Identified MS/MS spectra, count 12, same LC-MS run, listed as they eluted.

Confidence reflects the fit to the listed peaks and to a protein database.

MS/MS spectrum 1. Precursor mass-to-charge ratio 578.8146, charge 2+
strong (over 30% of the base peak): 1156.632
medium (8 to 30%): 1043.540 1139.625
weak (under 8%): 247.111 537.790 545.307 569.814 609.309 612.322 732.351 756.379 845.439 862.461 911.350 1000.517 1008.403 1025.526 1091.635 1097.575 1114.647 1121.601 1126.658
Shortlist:
1. RPSRDHLYL (90%)
Elemental formula: C51H81N17O14
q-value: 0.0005
Protein match: Nuclear factor of activated T-cells, cytoplasmic 3 (NFATC3, Q12968)
Residues whose order the peaks leave open: P2-D5, H6-L7
Ion assignments: 545.307 y4+, 612.322 b5+, 732.351 b6-NH3+, 845.439 b7-NH3+, 862.461 b7+, 1000.517 y8+, 1025.526 b8+

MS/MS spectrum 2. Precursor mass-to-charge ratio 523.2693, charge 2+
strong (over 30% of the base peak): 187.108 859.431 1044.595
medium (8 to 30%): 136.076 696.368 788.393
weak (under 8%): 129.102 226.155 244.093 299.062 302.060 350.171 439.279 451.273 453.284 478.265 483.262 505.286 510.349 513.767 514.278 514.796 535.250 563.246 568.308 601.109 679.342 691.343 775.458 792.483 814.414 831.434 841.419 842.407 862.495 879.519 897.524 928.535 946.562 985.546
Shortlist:
1. APKGVDQYPA (90%)
Elemental formula: C47H72N12O15
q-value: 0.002
Protein match: KICSTOR subunit 2 (KICS2, Q96MD2)
Residues whose order the peaks leave open: A1-V5, P9-A10
Ion assignments: 136.076 immonium Y, 187.108 y2+, 226.155 internal PK, 244.093 internal DQ, 350.171 y3+, 453.284 b5+, 568.308 b6+, 679.342 b7-NH3+, 696.368 b7+, 831.434 a8+, 841.419 b8-H2O+, 842.407 b8-NH3+, 859.431 b8+
Another precursor seems to contribute: RPKKPGQSF/2 at m/z 522.80, with 510.349 b4+, 535.250 y5+, 792.483 b7+, 879.519 b8+

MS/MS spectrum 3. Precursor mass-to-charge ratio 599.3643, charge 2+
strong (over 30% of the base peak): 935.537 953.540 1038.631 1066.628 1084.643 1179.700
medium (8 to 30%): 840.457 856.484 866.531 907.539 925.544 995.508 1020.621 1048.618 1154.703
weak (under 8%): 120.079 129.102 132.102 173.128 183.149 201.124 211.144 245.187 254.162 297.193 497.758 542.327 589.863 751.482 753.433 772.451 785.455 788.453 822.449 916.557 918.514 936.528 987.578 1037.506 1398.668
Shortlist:
1. LPAKKNVDSIL (99%)
Elemental formula: C54H96N14O16
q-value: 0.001
Protein match: Mortality factor 4-like protein 1 (MORF4L1, Q9UBU8)
Residues whose order the peaks leave open: K5-V7, D8-S9
Ion assignments: 132.102 y1+, 173.128 internal SI-CO, 183.149 a2+, 201.124 internal SI, 211.144 b2+, 245.187 y2+, 297.193 internal PAK, 751.482 b7+, 788.453 y7+, 916.557 y8+, 925.544 a9+, 935.537 b9-H2O+, 936.528 b9-NH3+, 953.540 b9+, 987.578 y9+, 1038.631 a10+, 1048.618 b10-H2O+, 1066.628 b10+, 1084.643 y10+

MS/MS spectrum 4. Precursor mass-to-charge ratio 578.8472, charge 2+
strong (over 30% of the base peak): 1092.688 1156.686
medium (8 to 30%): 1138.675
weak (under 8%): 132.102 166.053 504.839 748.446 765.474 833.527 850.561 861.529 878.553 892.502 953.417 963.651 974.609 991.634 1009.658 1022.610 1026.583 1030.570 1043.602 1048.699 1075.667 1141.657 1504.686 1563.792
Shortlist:
1. IPRLREILM[Oxidation] (90%)
Elemental formula: C51H93N15O13S
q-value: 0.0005
Protein match: DNA-directed RNA polymerase I subunit RPA1 (POLR1A, O95602)
Residues whose order the peaks leave open: P2-E6
Ion assignments: 166.053 y1+, 748.446 b6-NH3+, 765.474 b6+, 850.561 a7+, 861.529 b7-NH3+, 878.553 b7+, 963.651 a8+, 974.609 b8-NH3+, 991.634 b8+, 1026.583 y8-NH3+, 1043.602 y8+, 1156.686 parent+

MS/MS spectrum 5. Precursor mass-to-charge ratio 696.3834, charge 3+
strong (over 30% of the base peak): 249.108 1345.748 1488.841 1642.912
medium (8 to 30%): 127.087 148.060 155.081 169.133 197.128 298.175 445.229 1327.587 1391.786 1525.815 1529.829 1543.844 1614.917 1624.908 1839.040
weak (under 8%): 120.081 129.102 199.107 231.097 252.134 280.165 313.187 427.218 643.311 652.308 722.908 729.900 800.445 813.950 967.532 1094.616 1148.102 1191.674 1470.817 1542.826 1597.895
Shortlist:
1. GPPPADKEKIQALPTVPVTE (90%)
Elemental formula: C94H155N23O30
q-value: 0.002
Protein match: E3 ubiquitin-protein ligase RNF126 (RNF126, Q9BV68)
Residues whose order the peaks leave open: G1-P2, P4-L13, P14-T15, P17-V18
Ion assignments: 127.087 a2+, 148.060 y1+, 155.081 b2+, 169.133 internal VP-CO, 197.128 internal VP, 199.107 internal PT, 231.097 y2-H2O+, 249.108 y2+, 252.134 b3+, 280.165 internal PTV-H2O, 298.175 internal PTV, 313.187 internal IQA, 427.218 y4-H2O+, 445.229 y4+, 1345.748 b13+, 1543.844 b15+, 1614.917 a16+, 1624.908 b16-H2O+, 1642.912 b16+, 1839.040 b18+

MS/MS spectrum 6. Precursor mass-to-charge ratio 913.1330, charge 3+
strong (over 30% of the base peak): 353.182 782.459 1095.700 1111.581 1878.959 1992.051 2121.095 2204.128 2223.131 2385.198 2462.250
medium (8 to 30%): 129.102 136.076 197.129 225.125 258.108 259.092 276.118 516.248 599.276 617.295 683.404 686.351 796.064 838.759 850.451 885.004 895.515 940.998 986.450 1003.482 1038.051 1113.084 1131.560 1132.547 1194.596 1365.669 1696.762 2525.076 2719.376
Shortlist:
1. [Gln->pyro-Glu]-QIQYTELSNAKIAYKQNKANTAQE (90%)
Elemental formula: C119H189N33O41
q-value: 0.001
Protein match: Gap junction gamma-1 protein (GJC1, P36383)
Residues whose order the peaks leave open: Q1-I2, S8-I12, A13-Y14, Q16-A22, Q23-E24
Ion assignments: 136.076 immonium Y, 197.129 a2+, 225.125 b2+, 258.108 y2-H2O+, 259.092 y2-NH3+, 276.118 y2+, 353.182 b3+, 516.248 b4+, 599.276 b5-H2O+, 617.295 b5+, 986.450 y9-NH3+, 1003.482 y9+, 1111.581 y20++, 1131.560 y10+, 1365.669 y12+, 1878.959 y17+, 1992.051 y18+, 2121.095 y19+, 2204.128 y20-H2O+, 2385.198 y21+, 2462.250 b22+

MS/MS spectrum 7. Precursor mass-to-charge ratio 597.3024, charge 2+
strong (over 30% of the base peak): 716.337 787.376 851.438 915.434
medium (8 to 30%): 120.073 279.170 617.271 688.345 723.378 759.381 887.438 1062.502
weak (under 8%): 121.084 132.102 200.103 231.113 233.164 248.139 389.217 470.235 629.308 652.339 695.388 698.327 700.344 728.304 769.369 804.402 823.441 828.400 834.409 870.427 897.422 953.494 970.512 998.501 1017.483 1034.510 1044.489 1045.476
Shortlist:
1. SPREM[Oxidation]VAQFL (99%)
Elemental formula: C52H84N14O16S
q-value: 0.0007
Protein match: Transforming growth factor beta activator LRRC33 (NRROS, Q86YC3)
Residues whose order the peaks leave open: S1-E4
Ion assignments: 132.102 y1+, 200.103 internal AQ, 279.170 y2+, 389.217 y3-H2O+, 470.235 b4+, 617.271 b5+, 629.308 internal PREM[Oxidation]V, 652.339 b6-CH4SO+, 688.345 a6+, 698.327 b6-H2O+, 700.344 internal PREM[Oxidation]VA, 716.337 b6+, 723.378 b7-CH4SO+, 759.381 a7+, 769.369 b7-H2O+, 787.376 b7+, 851.438 b8-CH4SO+, 887.438 a8+, 897.422 b8-H2O+, 915.434 b8+, 998.501 b9-CH4SO+, 1034.510 a9+, 1044.489 b9-H2O+, 1045.476 b9-NH3+, 1062.502 b9+

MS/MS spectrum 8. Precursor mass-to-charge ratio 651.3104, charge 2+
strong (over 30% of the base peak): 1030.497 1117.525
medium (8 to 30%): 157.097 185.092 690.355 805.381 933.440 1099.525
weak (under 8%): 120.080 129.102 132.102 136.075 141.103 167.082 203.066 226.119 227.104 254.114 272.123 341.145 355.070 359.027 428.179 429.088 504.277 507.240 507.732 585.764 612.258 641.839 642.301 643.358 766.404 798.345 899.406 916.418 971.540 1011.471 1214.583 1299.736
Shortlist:
1. SPSPQDWRDTL (99%)
Elemental formula: C56H84N16O20
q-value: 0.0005
Protein match: Semaphorin-4B (SEMA4B, Q9NPR2)
Residues whose order the peaks leave open: R8-T10
Ion assignments: 132.102 y1+, 157.097 a2+, 167.082 b2-H2O+, 185.092 b2+, 226.119 internal PQ, 254.114 b3-H2O+, 272.123 b3+, 341.145 internal PQD, 428.179 internal SPQD, 504.277 y4+, 507.240 y8-NH3++, 585.764 b10++, 612.258 b6+, 642.301 parent-H2O++, 690.355 y5+, 798.345 b7+, 805.381 y6+, 916.418 y7-NH3+, 933.440 y7+, 1030.497 y8+, 1099.525 y9-H2O+, 1117.525 y9+, 1214.583 y10+

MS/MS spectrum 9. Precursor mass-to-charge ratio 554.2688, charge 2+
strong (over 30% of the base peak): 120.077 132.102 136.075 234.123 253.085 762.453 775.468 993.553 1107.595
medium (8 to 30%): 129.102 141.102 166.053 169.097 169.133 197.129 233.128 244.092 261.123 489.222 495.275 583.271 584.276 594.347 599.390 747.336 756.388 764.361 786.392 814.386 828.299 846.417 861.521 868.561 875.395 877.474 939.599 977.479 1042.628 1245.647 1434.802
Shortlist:
1. NFMLHLVSM[Oxidation] (98%)
Elemental formula: C49H78N12O13S2
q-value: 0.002
Protein match: Polycomb protein SUZ12 (SUZ12, Q15022)
Residues whose order the peaks leave open: N1-F2, M3-L6
Ion assignments: 166.053 y1+, 234.123 a2+, 253.085 y2+, 489.222 b4-NH3+, 584.276 y5-H2O+, 756.388 b6+, 846.417 y7+

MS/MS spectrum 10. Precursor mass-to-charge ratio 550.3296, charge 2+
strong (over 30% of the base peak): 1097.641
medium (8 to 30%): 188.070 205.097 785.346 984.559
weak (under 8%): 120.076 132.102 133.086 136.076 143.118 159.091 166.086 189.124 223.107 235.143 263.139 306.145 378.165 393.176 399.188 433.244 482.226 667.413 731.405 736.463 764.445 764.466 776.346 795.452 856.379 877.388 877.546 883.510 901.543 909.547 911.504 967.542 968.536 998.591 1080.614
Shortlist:
1. TPAKVGLPIGF (90%)
Elemental formula: C53H86N12O13
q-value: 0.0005
Protein match: Ubiquitin-associated protein 1 (UBAP1, Q9NZ09)
Residues whose order the peaks leave open: T1-P2, A3-L7
Ion assignments: 166.086 y1+, 205.097 y2-H2O+, 223.107 y2+, 433.244 y4+, 667.413 b7+, 764.466 b8+, 877.546 b9+, 901.543 y9+

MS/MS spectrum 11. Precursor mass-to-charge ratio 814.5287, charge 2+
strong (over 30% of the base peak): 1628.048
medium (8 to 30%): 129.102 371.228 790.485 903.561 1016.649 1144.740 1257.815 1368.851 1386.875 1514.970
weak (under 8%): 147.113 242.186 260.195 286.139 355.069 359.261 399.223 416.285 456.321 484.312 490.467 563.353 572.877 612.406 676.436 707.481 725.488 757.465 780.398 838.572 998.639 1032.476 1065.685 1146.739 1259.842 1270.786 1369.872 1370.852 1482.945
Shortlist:
1. LKEIKILNIFGVIK (99%)
Elemental formula: C79H138N18O18
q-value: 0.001
Protein match: Transferrin receptor protein 1 (TFRC, P02786)
Residues whose order the peaks leave open: none
Ion assignments: 129.102 y1-H2O+, 147.113 y1+, 242.186 b2+, 260.195 y2+, 359.261 y3+, 371.228 b3+, 416.285 y4+, 484.312 b4+, 563.353 y5+, 572.877 y10++, 612.406 b5+, 676.436 y6+, 707.481 b6-H2O+, 725.488 b6+, 790.485 y7+, 838.572 b7+, 903.561 y8+, 1016.649 y9+, 1065.685 b9+, 1144.740 y10+, 1257.815 y11+, 1368.851 b12+, 1386.875 y12+, 1514.970 y13+, 1628.048 parent+

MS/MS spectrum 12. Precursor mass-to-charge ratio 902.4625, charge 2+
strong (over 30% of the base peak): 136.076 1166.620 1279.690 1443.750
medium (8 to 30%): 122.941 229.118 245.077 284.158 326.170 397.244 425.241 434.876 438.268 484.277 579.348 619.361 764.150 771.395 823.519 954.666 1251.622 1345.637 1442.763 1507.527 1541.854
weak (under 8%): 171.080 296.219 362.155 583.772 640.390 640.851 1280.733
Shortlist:
1. DPLVQSLRQELYVED (98%)
Elemental formula: C79H126N20O28
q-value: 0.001
Protein match: Lanosterol synthase (LSS, P48449)
Residues whose order the peaks leave open: D1-L3, S6-E10, E14-D15
Ion assignments: 136.076 immonium Y, 229.118 internal VE, 245.077 y2-H2O+, 326.170 b3+, 362.155 y3+, 397.244 a4+, 425.241 b4+, 438.268 internal PLVQ, 1166.620 b10+, 1251.622 y10+, 1279.690 b11+, 1442.763 b12+, 1541.854 b13+

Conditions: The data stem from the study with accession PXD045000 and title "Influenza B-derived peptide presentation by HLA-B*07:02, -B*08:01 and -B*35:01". The sample was obtained from Homo sapiens. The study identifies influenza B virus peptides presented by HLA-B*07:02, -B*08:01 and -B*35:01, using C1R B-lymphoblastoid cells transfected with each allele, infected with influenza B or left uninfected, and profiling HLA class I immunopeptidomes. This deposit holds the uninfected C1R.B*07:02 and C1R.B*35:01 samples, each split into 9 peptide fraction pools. Cryomilled cell lysis, HLA-I immunoaffinity purification with W6/32, acid elution, RP-HPLC fractionation pooled into 9 pools, iRT peptides spiked; DDA LC-MS/MS on Q Exactive Plus. Sample conditions: strain: C1R.B*07:02; material: B-lymphoblastoid cells; genotype: transfected with HLA-B*07:02; treatment: uninfected; extract: HLA class I peptides immunopurified with W6/32 antibody; fraction: pool 7. No digest: the peptides were measured without adding a protease.